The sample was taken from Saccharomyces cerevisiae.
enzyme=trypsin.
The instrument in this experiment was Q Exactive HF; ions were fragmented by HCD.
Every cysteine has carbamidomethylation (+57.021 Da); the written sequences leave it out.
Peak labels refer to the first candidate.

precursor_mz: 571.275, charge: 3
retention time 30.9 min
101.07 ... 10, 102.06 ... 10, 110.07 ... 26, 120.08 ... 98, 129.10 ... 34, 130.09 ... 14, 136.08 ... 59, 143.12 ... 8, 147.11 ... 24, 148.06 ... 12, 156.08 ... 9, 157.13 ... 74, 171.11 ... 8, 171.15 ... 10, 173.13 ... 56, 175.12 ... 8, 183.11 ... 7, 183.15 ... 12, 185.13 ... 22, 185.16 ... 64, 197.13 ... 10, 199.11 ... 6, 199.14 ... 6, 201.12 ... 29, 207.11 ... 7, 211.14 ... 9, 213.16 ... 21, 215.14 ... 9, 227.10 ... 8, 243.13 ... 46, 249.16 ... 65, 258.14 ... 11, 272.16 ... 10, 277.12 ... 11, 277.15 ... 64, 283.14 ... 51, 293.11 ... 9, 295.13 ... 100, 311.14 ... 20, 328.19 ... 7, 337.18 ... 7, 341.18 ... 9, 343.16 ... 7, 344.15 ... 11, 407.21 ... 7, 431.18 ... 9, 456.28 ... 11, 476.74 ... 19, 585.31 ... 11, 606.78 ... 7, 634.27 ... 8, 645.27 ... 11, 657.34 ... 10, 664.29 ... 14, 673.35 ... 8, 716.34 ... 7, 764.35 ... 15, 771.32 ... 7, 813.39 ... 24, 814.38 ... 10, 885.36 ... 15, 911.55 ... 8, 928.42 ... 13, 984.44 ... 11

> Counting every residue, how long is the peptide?
15 residues long.

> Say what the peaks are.
157.13 is a2, 129.10 is y1-18, 110.07 is immonium H, 147.11 is y1, 185.13 is b2, 885.36 is y7, 764.35 is y13^2+, 130.09 is y1-17, 664.29 is y11^2+, 258.14 is y2-18, 984.44 is y8, 272.16 is b3, 102.06 is immonium E, 634.27 is y5, 771.32 is y6, 606.78 is y10^2+

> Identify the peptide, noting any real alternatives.
ALSLDDLVNHDENEK (confident, 99%)

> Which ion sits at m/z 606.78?
m/z 606.78 represents y10^2+, namely the last 10 residues (DLVNHDENEK), charge 2+.

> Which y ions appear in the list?
y1, y5, y6, y7, y8, y10, y11 and y13.